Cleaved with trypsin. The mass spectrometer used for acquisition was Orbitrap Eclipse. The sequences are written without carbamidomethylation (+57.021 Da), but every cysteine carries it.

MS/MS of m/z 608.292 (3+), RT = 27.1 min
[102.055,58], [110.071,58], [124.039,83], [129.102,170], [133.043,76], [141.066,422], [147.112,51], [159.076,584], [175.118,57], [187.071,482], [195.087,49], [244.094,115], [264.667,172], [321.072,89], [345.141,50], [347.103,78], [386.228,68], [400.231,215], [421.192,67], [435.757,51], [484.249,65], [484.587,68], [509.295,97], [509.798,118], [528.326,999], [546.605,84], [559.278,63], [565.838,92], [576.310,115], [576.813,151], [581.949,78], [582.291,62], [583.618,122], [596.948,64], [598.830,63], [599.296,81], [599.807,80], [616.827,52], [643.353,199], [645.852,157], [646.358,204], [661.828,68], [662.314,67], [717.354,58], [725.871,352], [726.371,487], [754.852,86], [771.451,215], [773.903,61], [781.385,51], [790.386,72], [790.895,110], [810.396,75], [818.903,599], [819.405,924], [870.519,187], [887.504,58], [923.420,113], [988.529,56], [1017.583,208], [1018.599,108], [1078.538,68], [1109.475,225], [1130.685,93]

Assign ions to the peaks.
- y1, 147.112
- y4, 528.326
- y4^2, 264.667
- y5, 643.353
- y6, 771.451
- y6^2, 386.228
- y7, 870.519
- y7^2, 435.757
- y8, 1017.583
- y8^2, 509.295
- y9, 1130.685
- y9^2, 565.838
- y10^2, 645.852
- y11^2, 725.871
- y12^2, 790.386
- y13^2, 818.903
- b2, 187.071
- b3, 244.094
- y1-18, 129.102
- y11-17^2, 717.354
- y12-18^2, 781.385
- y13-17^2, 810.396
- a2, 159.076
- internal-GEC, 347.103
- internal-CLF, 421.192
- E immonium, 102.055
- C(cam) immonium, 133.043
- y8^2 13C, 509.798
- y10^2 13C, 646.358
- y11^2 13C, 726.371
- y13^2 13C, 819.405

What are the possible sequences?
GEGECCLFVKDPQRK (confidence 99%)

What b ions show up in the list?
b2 and b3.

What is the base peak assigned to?
The signal at m/z 528.326 is annotated y4: the last 4 residues (PQRK), charge 1+.

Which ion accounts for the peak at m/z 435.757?
mz=435.757; ion=y7^2; description=the last 7 residues (VKDPQRK), charge 2+

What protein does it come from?
Ribosomal L1p/L10e family protein (TGME49_314750, A0A125YLK2), residues 177 to 191.